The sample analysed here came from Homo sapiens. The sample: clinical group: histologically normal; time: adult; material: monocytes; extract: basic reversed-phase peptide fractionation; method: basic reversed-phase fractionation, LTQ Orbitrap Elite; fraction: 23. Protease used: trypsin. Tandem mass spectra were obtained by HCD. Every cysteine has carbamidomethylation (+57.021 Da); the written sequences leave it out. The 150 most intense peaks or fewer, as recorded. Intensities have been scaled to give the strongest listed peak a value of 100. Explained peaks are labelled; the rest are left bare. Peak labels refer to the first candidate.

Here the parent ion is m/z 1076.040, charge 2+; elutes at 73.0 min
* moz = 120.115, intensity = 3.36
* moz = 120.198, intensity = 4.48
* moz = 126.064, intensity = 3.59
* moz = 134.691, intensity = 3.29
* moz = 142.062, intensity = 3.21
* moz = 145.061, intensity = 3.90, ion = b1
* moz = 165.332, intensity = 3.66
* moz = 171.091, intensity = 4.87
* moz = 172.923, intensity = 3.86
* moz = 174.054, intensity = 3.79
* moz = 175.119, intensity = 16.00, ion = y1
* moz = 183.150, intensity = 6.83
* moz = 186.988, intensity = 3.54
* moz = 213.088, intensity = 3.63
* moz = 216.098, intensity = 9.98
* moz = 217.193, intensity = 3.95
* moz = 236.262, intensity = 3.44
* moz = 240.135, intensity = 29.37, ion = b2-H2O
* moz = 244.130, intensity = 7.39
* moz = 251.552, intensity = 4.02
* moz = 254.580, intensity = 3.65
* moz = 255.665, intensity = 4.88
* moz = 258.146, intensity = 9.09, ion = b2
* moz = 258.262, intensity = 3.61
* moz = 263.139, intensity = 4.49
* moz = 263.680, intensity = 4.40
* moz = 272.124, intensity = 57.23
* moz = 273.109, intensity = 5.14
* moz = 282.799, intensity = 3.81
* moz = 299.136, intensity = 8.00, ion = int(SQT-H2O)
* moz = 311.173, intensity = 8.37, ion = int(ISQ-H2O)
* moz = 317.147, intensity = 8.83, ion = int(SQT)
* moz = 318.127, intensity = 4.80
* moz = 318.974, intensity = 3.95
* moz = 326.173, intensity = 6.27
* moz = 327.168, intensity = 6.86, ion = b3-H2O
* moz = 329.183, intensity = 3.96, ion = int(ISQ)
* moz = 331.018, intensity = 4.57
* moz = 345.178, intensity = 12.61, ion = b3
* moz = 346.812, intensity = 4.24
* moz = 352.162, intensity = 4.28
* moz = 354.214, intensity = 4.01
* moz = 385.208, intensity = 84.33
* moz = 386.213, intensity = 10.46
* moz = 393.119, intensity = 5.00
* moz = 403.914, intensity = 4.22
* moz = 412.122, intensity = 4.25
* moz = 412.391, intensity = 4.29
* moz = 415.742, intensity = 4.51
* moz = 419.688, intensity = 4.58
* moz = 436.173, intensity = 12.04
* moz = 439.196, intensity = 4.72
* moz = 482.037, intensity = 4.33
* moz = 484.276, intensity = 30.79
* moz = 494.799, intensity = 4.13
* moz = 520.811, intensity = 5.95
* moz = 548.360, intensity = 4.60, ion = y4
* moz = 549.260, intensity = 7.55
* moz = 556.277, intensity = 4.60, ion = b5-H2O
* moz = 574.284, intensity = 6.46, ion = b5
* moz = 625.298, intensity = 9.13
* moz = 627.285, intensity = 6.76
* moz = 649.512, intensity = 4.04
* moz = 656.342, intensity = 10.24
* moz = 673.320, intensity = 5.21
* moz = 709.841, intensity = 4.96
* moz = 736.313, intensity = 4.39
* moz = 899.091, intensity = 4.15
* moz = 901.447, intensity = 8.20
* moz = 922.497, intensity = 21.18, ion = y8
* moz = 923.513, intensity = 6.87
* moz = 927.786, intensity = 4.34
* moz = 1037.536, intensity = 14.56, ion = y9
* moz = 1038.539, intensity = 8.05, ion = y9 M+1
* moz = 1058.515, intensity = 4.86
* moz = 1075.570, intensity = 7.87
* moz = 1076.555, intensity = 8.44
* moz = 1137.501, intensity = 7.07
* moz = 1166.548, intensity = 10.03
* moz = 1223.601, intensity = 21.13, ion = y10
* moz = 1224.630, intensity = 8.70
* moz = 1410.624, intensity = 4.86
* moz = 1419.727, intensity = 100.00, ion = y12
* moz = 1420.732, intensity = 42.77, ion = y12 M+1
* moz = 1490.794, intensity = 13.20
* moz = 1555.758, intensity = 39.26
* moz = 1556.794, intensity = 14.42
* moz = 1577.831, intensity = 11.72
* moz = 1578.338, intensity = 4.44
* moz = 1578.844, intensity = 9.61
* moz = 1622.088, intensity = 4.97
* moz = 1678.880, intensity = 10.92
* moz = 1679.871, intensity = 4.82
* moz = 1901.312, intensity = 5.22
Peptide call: [Carbamyl]-TISQTSAPVWDESASFLIR (firm, 99%)
Mods: carbamylation on the N-terminus
Share of listed intensity explained: 35%
From protein: Extended synaptotagmin-1 (ESYT1, Q9BSJ8)
Observed mass: 2150.065 Da
Order taken from the database: Q4-T5, S6-A7, P8-V9, E12-S15, F16-I18